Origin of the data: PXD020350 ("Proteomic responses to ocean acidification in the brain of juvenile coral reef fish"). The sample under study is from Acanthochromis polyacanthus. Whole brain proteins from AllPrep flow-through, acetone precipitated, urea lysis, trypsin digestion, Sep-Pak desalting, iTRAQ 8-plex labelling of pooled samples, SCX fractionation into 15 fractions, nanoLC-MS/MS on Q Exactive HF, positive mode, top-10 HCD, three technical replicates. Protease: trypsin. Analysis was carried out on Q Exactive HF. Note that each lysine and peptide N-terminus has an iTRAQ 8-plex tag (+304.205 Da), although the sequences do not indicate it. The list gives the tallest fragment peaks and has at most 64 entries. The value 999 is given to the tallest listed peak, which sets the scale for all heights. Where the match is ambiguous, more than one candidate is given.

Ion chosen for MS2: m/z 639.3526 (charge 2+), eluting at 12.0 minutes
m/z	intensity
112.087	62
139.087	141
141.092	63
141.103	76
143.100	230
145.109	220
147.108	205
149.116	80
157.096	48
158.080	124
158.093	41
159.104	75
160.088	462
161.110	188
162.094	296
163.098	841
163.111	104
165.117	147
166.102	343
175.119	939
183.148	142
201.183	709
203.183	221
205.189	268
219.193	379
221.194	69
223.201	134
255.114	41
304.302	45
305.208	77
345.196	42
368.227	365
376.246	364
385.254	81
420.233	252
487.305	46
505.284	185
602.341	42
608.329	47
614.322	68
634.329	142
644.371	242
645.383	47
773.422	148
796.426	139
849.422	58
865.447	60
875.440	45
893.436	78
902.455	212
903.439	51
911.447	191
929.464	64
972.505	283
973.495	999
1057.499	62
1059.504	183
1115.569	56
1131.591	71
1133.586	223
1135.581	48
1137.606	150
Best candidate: AEETGTPIR
ID confidence: 0.99
Lower-ranked matches: nothing close
Formula: C47[13C]7H92N15[15N]O19; Theoretical neutral mass: 1276.6930 Da; Precursor error: -1.8 ppm; Bond coverage: 5 of 8; Measured neutral mass: 1276.691 Da; Order taken from the database: T4-T6, P7-I8
Annotation: 112.087 imm. R-NH3; 158.093 y1-NH3; 175.119 y1; 305.208 cleaved tag; 368.227 y3-NH3; 376.246 b1; 385.254 y3; 505.284 b2; 634.329 b3; 644.371 y6; 773.422 y7; 865.447 a6; 875.440 b6-H2O; 893.436 b6; 902.455 y8; 972.505 b7-H2O